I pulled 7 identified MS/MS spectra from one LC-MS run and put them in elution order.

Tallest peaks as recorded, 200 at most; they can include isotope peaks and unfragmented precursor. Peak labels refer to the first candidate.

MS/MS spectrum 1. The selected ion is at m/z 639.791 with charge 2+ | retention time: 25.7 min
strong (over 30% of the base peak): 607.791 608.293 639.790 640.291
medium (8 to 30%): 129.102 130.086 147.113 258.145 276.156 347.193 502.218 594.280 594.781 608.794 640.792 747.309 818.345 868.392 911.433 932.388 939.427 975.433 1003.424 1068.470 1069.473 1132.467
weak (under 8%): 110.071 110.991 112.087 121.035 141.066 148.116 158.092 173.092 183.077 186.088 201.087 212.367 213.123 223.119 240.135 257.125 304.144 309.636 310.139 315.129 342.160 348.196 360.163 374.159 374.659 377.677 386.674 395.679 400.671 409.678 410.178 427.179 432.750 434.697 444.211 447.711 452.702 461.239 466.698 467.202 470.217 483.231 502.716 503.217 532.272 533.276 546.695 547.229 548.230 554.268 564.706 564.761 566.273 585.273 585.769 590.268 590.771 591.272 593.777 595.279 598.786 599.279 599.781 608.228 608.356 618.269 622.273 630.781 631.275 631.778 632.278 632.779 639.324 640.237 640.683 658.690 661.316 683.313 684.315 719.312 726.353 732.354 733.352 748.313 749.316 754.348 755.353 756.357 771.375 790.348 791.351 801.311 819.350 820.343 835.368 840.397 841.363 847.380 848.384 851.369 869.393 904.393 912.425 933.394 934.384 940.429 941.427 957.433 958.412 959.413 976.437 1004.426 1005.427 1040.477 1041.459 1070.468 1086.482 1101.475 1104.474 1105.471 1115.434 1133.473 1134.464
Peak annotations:
112.087 → imm. R-NH3
129.102 → y1-H2O+
130.086 → y1-NH3+
147.113 → y1+
148.116 → y1+ isotope
158.092 → int(AN-CO)
173.092 → int(AE-CO)
183.077 → int(AE-H2O)
186.088 → int(AN)
201.087 → int(AE)
257.125 → int(ANA)
258.145 → y2-H2O+
276.156 → y2+
304.144 → b2+
309.636 → b5++
310.139 → b5++ isotope
315.129 → int(QDA)
347.193 → y3+
348.196 → y3+ isotope
374.159 → b6++
374.659 → b6++ isotope
400.671 → b7-H2O++
409.678 → b7++
410.178 → b7++ isotope
444.211 → y4-NH3+
461.239 → y4+
466.698 → b8++
467.202 → b8++ isotope
483.231 → b4-CH4SO+
502.218 → b9++
502.716 → b9++ isotope
503.217 → b9++ 2nd isotope
532.272 → y5+
533.276 → y5+ isotope
547.229 → b4+
548.230 → b4+ isotope
554.268 → b5-CH4SO+
566.273 → y10++
590.268 → a5+
591.272 → a5+ isotope
607.791 → precursor-CH4SO++
608.293 → precursor-CH4SO++ isotope
608.794 → precursor-CH4SO++ 2nd isotope
618.269 → b5+
630.781 → precursor-H2O++
631.275 → precursor-NH3++
631.778 → precursor-NH3++ isotope
632.278 → precursor-NH3++ 2nd isotope
632.779 → precursor-NH3++ 3rd isotope
639.790 → precursor++
640.291 → precursor++ isotope
640.792 → precursor++ 2nd isotope
661.316 → y6+
683.313 → b6-CH4SO+
684.315 → b6-CH4SO+ isotope
719.312 → a6+
732.354 → y7+
733.352 → y7+ isotope
747.309 → b6+
748.313 → b6+ isotope
749.316 → b6+ 2nd isotope
754.348 → b7-CH4SO+
755.353 → b7-CH4SO+ isotope
756.357 → b7-CH4SO+ 2nd isotope
790.348 → a7+
818.345 → b7+
819.350 → b7+ isotope
847.380 → y8+
848.384 → y8+ isotope
868.392 → b8-CH4SO+
869.393 → b8-CH4SO+ isotope
904.393 → a8+
932.388 → b8+
933.394 → b8+ isotope
939.427 → b9-CH4SO+
940.429 → b9-CH4SO+ isotope
941.427 → b9-CH4SO+ 2nd isotope
957.433 → y9-H2O+
958.412 → y9-NH3+
975.433 → y9+
976.437 → y9+ isotope
1003.424 → b9+
1004.426 → b9+ isotope
1005.427 → b9+ 2nd isotope
1068.470 → b10-CH4SO+
1069.473 → b10-CH4SO+ isotope
1070.468 → b10-CH4SO+ 2nd isotope
1104.474 → a10+
1105.471 → a10+ isotope
1115.434 → b10-NH3+
1132.467 → b10+
1133.473 → b10+ isotope
Proposed sequence: M[Oxidation]RQDAEANAEK, 99%
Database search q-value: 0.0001
Source protein: Chaperone protein DnaK (dnaK, A0A857DFR9)
Protein's organism: Dehalobacter restrictus
Precursor neutral mass: 1277.567 Da

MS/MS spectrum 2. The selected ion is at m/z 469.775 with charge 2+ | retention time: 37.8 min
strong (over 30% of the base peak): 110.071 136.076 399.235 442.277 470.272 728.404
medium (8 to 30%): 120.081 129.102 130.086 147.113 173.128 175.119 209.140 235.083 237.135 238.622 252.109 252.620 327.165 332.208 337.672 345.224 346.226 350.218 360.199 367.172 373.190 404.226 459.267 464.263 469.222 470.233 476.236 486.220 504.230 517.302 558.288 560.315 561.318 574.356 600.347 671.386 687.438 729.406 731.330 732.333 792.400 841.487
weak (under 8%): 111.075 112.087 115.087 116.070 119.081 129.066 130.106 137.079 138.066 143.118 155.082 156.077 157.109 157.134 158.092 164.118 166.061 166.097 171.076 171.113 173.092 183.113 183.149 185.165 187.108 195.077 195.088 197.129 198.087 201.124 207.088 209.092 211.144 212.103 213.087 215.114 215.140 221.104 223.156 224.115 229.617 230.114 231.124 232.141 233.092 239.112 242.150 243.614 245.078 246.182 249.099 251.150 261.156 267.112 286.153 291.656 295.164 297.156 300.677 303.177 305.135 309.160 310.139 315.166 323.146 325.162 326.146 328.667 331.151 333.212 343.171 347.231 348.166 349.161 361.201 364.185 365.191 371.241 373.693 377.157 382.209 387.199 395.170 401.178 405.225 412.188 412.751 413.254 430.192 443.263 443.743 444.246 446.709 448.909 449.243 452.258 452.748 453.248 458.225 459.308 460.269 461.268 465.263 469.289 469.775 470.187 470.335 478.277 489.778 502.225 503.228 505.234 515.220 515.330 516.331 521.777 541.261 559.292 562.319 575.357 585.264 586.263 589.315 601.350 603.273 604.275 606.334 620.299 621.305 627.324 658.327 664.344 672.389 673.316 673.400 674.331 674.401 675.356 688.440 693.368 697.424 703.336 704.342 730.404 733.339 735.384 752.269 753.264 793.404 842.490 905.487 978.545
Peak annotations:
110.071 → imm. H
111.075 → imm. H isotope
129.102 → y1-H2O+
130.086 → y1-NH3+
130.106 → y1-H2O+ isotope
147.113 → y1+
224.115 → a2+
235.083 → b2-NH3+
246.182 → y2+
252.109 → b2+
297.156 → int(QSV-H2O)
315.166 → int(QSV)
348.166 → b3-NH3+
365.191 → b3+
412.751 → y7++
413.254 → y7++ isotope
443.263 → y4-H2O+
461.268 → y4+
469.775 → precursor++
478.277 → b4+
574.356 → y5+
575.357 → y5+ isotope
589.315 → b5-NH3+
606.334 → b5+
675.356 → b6-H2O+
687.438 → y6+
688.440 → y6+ isotope
693.368 → b6+
Proposed sequence: NHILQSVK, 99%
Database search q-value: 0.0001
Source protein: ATP-binding cassette domain-containing protein (GQ588_14155, A0A857DMV6)
Protein's organism: Dehalobacter restrictus
Precursor neutral mass: 937.535 Da

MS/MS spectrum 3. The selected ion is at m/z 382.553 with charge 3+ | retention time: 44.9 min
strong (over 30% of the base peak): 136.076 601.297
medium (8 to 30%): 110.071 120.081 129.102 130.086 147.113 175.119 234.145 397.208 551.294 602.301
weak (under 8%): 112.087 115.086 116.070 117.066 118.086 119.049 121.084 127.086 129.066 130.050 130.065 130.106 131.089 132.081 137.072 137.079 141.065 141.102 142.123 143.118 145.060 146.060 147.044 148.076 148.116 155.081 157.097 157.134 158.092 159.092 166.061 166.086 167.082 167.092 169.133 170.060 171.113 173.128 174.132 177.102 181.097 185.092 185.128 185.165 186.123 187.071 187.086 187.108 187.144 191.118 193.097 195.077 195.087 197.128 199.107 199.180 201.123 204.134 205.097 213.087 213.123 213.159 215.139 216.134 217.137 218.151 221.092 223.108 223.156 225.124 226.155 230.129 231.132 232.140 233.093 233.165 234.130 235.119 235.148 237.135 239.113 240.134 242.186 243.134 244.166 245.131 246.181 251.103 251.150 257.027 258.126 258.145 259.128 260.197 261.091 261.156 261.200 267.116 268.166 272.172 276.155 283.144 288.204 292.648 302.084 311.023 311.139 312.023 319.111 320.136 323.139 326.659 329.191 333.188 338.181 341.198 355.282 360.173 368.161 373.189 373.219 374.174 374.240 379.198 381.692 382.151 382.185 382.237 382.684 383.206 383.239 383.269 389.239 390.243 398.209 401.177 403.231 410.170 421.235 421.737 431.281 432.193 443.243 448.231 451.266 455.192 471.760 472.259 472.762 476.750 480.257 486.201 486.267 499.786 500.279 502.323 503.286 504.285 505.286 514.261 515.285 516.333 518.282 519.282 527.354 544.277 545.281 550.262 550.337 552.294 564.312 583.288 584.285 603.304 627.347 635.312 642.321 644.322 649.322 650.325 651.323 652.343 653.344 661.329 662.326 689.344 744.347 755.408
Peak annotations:
129.102 → y1-H2O+
130.086 → y1-NH3+
131.089 → y1-NH3+ isotope
147.113 → y1+
148.116 → y1+ isotope
242.186 → b2+
258.145 → b5++
259.128 → y2-NH3+
276.155 → y2+
389.239 → y3+
390.243 → y3+ isotope
502.323 → y4+
515.285 → b5+
644.322 → b6+
Proposed sequence: KISGEELIEK, 90%
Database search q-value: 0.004
Source protein: Indole-3-glycerol phosphate synthase (trpC, A0A857DIX1)
Protein's organism: Dehalobacter restrictus
Precursor neutral mass: 1144.637 Da

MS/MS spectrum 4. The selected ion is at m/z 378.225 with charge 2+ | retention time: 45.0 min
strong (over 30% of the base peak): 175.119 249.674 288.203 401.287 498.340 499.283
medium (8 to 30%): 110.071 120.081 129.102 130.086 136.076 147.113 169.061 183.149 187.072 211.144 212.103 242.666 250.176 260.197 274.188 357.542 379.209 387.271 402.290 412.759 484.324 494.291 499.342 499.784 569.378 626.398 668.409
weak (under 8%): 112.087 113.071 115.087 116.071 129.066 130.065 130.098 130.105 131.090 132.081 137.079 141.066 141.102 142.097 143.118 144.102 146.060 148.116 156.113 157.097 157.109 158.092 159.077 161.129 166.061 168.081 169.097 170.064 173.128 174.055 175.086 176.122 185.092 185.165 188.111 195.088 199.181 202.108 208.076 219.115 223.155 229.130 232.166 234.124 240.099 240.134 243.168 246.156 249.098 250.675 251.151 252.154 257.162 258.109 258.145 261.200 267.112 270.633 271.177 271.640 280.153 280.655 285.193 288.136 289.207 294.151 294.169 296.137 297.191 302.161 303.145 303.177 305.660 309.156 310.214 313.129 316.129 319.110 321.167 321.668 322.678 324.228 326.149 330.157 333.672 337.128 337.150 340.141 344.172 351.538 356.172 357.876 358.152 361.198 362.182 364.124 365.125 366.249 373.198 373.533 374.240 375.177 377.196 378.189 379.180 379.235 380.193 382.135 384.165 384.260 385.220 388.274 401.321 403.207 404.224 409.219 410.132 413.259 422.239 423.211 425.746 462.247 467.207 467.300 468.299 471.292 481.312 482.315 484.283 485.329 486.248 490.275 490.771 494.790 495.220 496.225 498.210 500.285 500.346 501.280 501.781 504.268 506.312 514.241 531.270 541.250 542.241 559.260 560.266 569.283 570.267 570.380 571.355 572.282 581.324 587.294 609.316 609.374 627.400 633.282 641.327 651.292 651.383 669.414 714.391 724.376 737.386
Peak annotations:
112.087 → imm. R-NH3
129.066 → int(GA)
141.102 → int(AP-CO)
157.109 → y1-H2O+
158.092 → y1-NH3+
159.077 → a2+
169.061 → b2-H2O+
169.097 → int(AP)
170.064 → b2-H2O+ isotope
175.119 → y1+
176.122 → y1+ isotope
183.149 → int(PL-CO)
187.072 → b2+
211.144 → int(PL)
240.099 → b3-H2O+
249.674 → y4++
250.176 → y4++ isotope
250.675 → y4++ 2nd isotope
258.109 → b3+
271.177 → y2-NH3+
285.193 → y5++
288.203 → y2+
289.207 → y2+ isotope
324.228 → int(PLI)
337.150 → b4-H2O+
384.260 → y3-NH3+
401.287 → y3+
402.290 → y3+ isotope
481.312 → y4-NH3+
482.315 → y4-NH3+ isotope
498.340 → y4+
499.342 → y4+ isotope
500.346 → y4+ 2nd isotope
569.378 → y5+
570.380 → y5+ isotope
581.324 → b6+
609.374 → y6-NH3+
626.398 → y6+
627.400 → y6+ isotope
Proposed sequence: EGAPLIR, 99%
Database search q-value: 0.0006
Source protein: Phenylacetate-coenzyme A ligase (GQ588_07945, A0A857DKT2)
Protein's organism: Dehalobacter restrictus
Precursor neutral mass: 754.435 Da
Probably mixed in: M[Oxidation]YRPSPLVR (3+), giving y2+ 274.188, y3+ 387.271, b3+ 467.207, y4+ 484.324, y5+ 571.355, b5+ 651.292, y6+ 668.409

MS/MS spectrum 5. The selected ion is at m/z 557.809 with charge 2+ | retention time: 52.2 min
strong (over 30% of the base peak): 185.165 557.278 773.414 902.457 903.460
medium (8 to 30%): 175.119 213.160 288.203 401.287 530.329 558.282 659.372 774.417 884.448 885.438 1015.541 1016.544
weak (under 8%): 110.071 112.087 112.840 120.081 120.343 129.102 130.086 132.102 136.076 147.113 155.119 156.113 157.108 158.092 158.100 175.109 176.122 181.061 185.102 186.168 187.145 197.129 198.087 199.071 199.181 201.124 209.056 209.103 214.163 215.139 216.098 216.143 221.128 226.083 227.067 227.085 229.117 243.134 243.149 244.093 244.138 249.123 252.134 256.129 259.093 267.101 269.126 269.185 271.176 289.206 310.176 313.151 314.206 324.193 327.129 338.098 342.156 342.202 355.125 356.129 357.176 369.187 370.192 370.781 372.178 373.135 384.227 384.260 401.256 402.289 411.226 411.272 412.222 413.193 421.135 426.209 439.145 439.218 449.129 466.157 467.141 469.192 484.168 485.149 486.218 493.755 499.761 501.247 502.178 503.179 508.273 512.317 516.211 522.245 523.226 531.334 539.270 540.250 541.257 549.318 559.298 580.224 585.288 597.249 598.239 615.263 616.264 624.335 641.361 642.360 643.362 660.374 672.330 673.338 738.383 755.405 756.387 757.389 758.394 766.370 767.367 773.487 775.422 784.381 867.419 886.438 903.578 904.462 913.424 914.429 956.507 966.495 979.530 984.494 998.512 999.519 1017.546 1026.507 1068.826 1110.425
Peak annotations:
112.087 → imm. R-NH3
157.108 → y1-H2O+
158.092 → y1-NH3+
175.119 → y1+
176.122 → y1+ isotope
185.165 → a2+
186.168 → a2+ isotope
213.160 → b2+
214.163 → b2+ isotope
215.139 → int(LE-CO)
216.098 → int(EN-CO)
216.143 → int(LE-CO) isotope
226.083 → int(EN-H2O)
227.085 → int(EN-H2O) isotope
243.134 → int(LE)
244.093 → int(EN)
244.138 → int(LE) isotope
259.093 → int(EE)
271.176 → y2-NH3+
288.203 → y2+
289.206 → y2+ isotope
314.206 → a3+
324.193 → b3-H2O+
342.202 → b3+
355.125 → int(ENE-H2O)
356.129 → int(ENE-H2O) isotope
357.176 → int(LEN)
372.178 → int(EEI)
373.135 → int(ENE)
384.260 → y3-NH3+
401.287 → y3+
402.289 → y3+ isotope
439.218 → b4-NH3+
486.218 → int(LENE)
499.761 → y8-NH3++
502.178 → int(ENEE)
503.179 → int(ENEE) isotope
508.273 → y8++
512.317 → y4-H2O+
530.329 → y4+
531.334 → y4+ isotope
585.288 → b5+
641.361 → y5-H2O+
642.360 → y5-H2O+ isotope
643.362 → y5-H2O+ 2nd isotope
659.372 → y5+
660.374 → y5+ isotope
755.405 → y6-H2O+
756.387 → y6-NH3+
757.389 → y6-NH3+ isotope
758.394 → y6-NH3+ 2nd isotope
773.414 → y6+
774.417 → y6+ isotope
775.422 → y6+ 2nd isotope
884.448 → y7-H2O+
885.438 → y7-NH3+
886.438 → y7-NH3+ isotope
902.457 → y7+
903.460 → y7+ isotope
904.462 → y7+ 2nd isotope
998.512 → y8-NH3+
999.519 → y8-NH3+ isotope
1015.541 → y8+
1016.544 → y8+ isotope
1017.546 → y8+ 2nd isotope
Proposed sequence: VLENEEILR, 99%
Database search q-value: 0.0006
Source protein: Cell shape-determining protein MreB (mreB, A0A857DM47)
Protein's organism: Dehalobacter restrictus
Precursor neutral mass: 1113.603 Da

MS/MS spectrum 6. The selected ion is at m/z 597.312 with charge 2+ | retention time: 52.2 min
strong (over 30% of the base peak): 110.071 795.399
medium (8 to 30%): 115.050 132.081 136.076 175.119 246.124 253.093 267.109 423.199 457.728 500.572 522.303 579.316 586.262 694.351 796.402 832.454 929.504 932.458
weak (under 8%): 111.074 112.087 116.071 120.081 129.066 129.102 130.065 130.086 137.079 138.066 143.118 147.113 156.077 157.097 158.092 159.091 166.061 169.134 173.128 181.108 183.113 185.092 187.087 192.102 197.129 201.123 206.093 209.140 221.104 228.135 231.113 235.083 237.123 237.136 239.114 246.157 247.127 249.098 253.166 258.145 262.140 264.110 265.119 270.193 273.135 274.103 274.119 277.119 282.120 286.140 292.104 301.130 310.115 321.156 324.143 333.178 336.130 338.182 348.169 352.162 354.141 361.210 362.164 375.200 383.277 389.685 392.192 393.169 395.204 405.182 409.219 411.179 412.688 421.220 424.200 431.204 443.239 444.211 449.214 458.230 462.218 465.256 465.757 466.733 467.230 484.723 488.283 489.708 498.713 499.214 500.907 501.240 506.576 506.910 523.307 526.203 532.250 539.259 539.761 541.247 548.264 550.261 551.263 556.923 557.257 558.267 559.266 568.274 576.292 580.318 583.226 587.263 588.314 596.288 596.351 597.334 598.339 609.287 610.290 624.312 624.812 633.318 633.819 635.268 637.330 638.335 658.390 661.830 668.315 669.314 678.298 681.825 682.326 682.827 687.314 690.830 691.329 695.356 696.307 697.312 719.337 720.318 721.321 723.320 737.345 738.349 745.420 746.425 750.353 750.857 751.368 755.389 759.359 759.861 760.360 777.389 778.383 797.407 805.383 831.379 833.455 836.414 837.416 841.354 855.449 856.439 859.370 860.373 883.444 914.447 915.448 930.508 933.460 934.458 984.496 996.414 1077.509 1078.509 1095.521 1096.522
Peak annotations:
112.087 → imm. R-NH3
136.076 → imm. Y
137.079 → imm. Y isotope
158.092 → y1-NH3+
175.119 → y1+
237.123 → a2+
246.157 → y2+
265.119 → b2+
375.200 → y3+
465.256 → y9++
465.757 → y9++ isotope
488.283 → y4+
658.390 → y6+
745.420 → y7+
746.425 → y7+ isotope
832.454 → y8+
833.455 → y8+ isotope
929.504 → y9+
930.508 → y9+ isotope
Proposed sequence: YTPSSGLLEAR, 90%
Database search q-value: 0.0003
Source protein: Aminotransferase (GQ588_08620, A0A857DH78)
Protein's organism: Dehalobacter restrictus
Precursor neutral mass: 1192.609 Da
Probably mixed in: SWHDGLYHTGDLAYR (3+), giving b2+ 274.119, y2+ 338.182, y3+ 409.219, b3+ 411.179, y4+ 522.303, b4+ 526.203, b5+ 583.226, y5+ 637.330, y6+ 694.351, b6+ 696.307, y7+ 795.399, b7+ 859.370, y8+ 932.458, y9+ 1095.521

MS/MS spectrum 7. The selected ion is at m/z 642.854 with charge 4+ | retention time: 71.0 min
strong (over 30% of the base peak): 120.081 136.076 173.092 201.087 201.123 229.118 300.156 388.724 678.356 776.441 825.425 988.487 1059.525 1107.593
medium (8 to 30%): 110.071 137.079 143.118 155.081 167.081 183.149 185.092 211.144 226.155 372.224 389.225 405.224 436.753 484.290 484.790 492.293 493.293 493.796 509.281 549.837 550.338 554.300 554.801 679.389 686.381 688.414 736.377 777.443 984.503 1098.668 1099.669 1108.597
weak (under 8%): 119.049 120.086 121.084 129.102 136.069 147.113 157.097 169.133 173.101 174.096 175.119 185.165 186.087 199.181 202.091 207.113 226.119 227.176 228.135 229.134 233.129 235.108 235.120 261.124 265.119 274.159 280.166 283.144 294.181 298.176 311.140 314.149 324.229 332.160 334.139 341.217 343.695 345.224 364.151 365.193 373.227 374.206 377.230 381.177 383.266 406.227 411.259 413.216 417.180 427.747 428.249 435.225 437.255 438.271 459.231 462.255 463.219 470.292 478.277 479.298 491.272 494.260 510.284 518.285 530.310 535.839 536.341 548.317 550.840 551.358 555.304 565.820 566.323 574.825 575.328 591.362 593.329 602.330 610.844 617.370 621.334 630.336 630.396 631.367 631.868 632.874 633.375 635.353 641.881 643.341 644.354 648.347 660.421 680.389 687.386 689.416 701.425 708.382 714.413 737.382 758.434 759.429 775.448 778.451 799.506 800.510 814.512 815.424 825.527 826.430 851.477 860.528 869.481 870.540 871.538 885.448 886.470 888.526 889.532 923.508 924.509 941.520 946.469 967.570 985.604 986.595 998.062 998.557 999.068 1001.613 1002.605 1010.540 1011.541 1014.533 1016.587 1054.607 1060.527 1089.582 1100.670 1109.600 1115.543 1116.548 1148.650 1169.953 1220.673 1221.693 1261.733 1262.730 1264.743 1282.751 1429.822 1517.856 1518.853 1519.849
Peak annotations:
110.071 → imm. H
120.081 → imm. F
121.084 → imm. F isotope
129.102 → y1-H2O+
136.076 → imm. Y
137.079 → imm. Y isotope
147.113 → y1+
173.092 → a2+
174.096 → a2+ isotope
201.087 → b2+
202.091 → b2+ isotope
280.166 → int(PSL-H2O)
298.176 → int(PSL)
314.149 → int(PSF-H2O)
324.229 → int(PIL)
332.160 → int(PSF)
341.217 → int(ILN)
364.151 → b3+
365.193 → int(NIH)
372.224 → y3+
373.227 → y3+ isotope
374.206 → int(YPI)
388.724 → y7++
389.225 → y7++ isotope
405.224 → int(PGLH)
406.227 → int(PGLH) isotope
411.259 → int(PSLL)
438.271 → int(PILN)
462.255 → y8++
478.277 → int(LNIH)
491.272 → y4-H2O+
509.281 → y4+
510.284 → y4+ isotope
551.358 → int(PILNI)
554.300 → y10++
554.801 → y10++ isotope
555.304 → y10++ 2nd isotope
602.330 → y11-NH3++
610.844 → y11++
630.336 → int(PGLHPQ)
679.389 → y6+
680.389 → y6+ isotope
688.414 → int(PILNIH)
689.416 → int(PILNIH) isotope
759.429 → y14++
776.441 → y7+
777.443 → y7+ isotope
778.451 → y7+ 2nd isotope
923.508 → y8+
924.509 → y8+ isotope
941.520 → y17++
998.062 → y18++
998.557 → y18++ isotope
999.068 → y18++ 2nd isotope
1010.540 → y9+
1011.541 → y9+ isotope
1054.607 → y19++
1089.582 → y10-H2O+
1107.593 → y10+
1108.597 → y10+ isotope
1109.600 → y10+ 2nd isotope
1220.673 → y11+
1517.856 → y14+
1518.853 → y14+ isotope
1519.849 → y14+ 2nd isotope
Proposed sequence: AEYPILNIHPSLLPSFPGLHPQK, 99%
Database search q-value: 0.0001
Source protein: Phosphoribosylglycinamide formyltransferase (purN, A0A857DHY9)
Protein's organism: Dehalobacter restrictus
Precursor neutral mass: 2567.387 Da

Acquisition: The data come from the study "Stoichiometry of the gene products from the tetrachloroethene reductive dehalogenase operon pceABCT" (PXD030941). organism=Dehalobacter restrictus. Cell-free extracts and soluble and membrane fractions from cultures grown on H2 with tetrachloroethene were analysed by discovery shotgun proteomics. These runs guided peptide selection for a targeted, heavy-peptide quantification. The peptides come from proteins digested with trypsin. Setup: Orbitrap Exploris 480, HCD.